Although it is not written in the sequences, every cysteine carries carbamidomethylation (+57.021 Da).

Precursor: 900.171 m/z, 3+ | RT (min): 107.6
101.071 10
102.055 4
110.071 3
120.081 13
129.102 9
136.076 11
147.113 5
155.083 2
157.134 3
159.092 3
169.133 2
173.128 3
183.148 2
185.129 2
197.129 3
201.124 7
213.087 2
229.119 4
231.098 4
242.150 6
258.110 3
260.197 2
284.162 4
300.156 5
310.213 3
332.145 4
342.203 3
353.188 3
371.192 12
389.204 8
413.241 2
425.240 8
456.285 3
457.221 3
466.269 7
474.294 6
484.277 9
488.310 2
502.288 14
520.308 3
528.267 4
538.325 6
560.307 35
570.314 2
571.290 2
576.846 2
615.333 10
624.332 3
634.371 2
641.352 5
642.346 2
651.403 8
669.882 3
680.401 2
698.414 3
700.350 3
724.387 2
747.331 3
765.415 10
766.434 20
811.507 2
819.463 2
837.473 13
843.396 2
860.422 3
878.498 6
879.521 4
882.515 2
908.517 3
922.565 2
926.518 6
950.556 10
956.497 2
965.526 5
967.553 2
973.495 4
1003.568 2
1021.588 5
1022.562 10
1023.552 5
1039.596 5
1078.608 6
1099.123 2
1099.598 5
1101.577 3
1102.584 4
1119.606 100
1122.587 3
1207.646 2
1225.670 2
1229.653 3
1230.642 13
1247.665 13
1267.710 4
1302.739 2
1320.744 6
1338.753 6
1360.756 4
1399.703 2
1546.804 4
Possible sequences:
  ISTSLPVLDLIDAIQPGSINYDLLK (99%)
Modifications: none
Chemical formula: C123H204N28O39
Theoretical neutral mass: 2697.4840 Da
Share of listed intensity explained: 68%
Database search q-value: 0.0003
Protein: Plastin-2 (LCP1, P13796)
Position in protein: 546-570
Species: Homo sapiens
Residues the ladder does not order: I1-S2, T3-S4, P6-V7, L8-D9, N20-Y21, D22-L23
Fragment matches: 101.071 is imm Q, 129.102 is y1-H2O, 136.076 is imm Y, 147.113 is y1, 155.083 is int. PG, 157.134 is int. AI-CO, 169.133 is int. PV-CO, 173.128 is a2, 185.129 is int. AI, 197.129 is int. PV, 201.124 is b2, 229.119 is int. LD, 242.150 is int. IQ, 260.197 is y2, 284.162 is b3-H2O, 300.156 is int. IDA, 310.213 is int. LPV, 342.203 is int. LDL, 371.192 is b4-H2O, 389.204 is b4, 413.241 is int. LIDA, 425.240 is int. PVLD, 474.294 is a5, 484.277 is b5-H2O, 488.310 is y4, 502.288 is b5, 538.325 is int. PVLDL, 560.307 is y10++, 615.333 is y11-H2O++, 624.332 is y11++, 680.401 is b7-H2O, 698.414 is b7, 765.415 is y6, 878.498 is y7, 908.517 is b9-H2O, 926.518 is b9, 965.526 is y8, 1021.588 is b10-H2O, 1022.562 is y9, 1039.596 is b10, 1099.123 is y20++, 1102.584 is y10-NH3, 1119.606 is y10, 1229.653 is y11-H2O, 1230.642 is y11-NH3, 1247.665 is y11, 1267.710 is b12, 1320.744 is b13-H2O, 1338.753 is b13, 1360.756 is y12, 1546.804 is y14

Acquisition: Sampled organism(s): Homo sapiens. Digestion was done with trypsin. Instrument | Orbitrap Exploris 480.